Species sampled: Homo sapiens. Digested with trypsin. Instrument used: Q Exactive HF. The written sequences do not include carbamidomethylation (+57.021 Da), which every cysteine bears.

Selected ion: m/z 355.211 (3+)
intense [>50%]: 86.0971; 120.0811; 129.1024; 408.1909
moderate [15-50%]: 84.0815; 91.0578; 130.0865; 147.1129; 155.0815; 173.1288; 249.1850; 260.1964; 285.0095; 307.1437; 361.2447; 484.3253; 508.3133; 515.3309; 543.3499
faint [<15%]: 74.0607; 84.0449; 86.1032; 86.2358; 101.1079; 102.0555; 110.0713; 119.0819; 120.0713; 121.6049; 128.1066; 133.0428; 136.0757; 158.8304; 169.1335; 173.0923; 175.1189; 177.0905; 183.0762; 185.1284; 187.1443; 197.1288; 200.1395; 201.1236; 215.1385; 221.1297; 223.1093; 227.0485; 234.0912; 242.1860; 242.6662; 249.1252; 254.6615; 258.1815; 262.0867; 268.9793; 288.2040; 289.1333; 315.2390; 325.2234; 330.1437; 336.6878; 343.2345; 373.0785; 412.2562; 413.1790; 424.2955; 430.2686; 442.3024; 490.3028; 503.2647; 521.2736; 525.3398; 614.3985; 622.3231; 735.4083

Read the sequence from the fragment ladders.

Charge 3+ and m/z 355.211 put the neutral mass of the precursor at 1062.611 Da.

In the y series, reading runs from the C-terminus and begins at water plus a proton (19.018):
y1 147.1129: +128.0951 = K
y2 307.1437: +160.0308 = C(+57.02)
y3 408.1909: +101.0472 = T
y4 521.2736: +113.0827 = L/I
y5 622.3231: +101.0495 = T
y6 735.4083: +113.0852 = L/I
The whole peptide (MH+) lies 328.21 above the last y ion, matching a gap (residues unknown)

b series, reading in from the N-terminus, initial value a proton (1.007):
b2 201.1236: +200.1163 = a gap consistent with L/I + S, or T + V
b4 442.3024: +241.1788 = a gap consistent with K + L/I
b5 543.3499: +101.0475 = T

Given the precursor mass, the b ion at 201.1236 and the y ion at 735.4083 break bonds that are 128.09 apart: K

These steps get as far as [200.1163]KLTLTCK, leaving the gaps open. Each L may be isoleucine.

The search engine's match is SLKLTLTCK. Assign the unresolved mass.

The gap of 200.1163 is SL, calculated 200.116.
Its calculated mass is 1062.611 Da, and the precursor gives 1062.611.

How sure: secure
Fragment ions: 74.0607 y1 2+; 84.0815 imm K-NH3; 86.0971 imm L/I; 101.1079 imm K; 129.1024 y1-H2O; 130.0865 y1-NH3; 133.0428 imm C(cam); 147.1129 y1; 173.1288 a2; 201.1236 b2; 289.1333 y2-H2O; 307.1437 y2; 325.2234 int. KLT-H2O; 343.2345 int. KLT; 408.1909 y3; 424.2955 b4-H2O; 442.3024 b4; 503.2647 y4-H2O; 521.2736 y4; 525.3398 b5-H2O; 543.3499 b5; 622.3231 y5; 735.4083 y6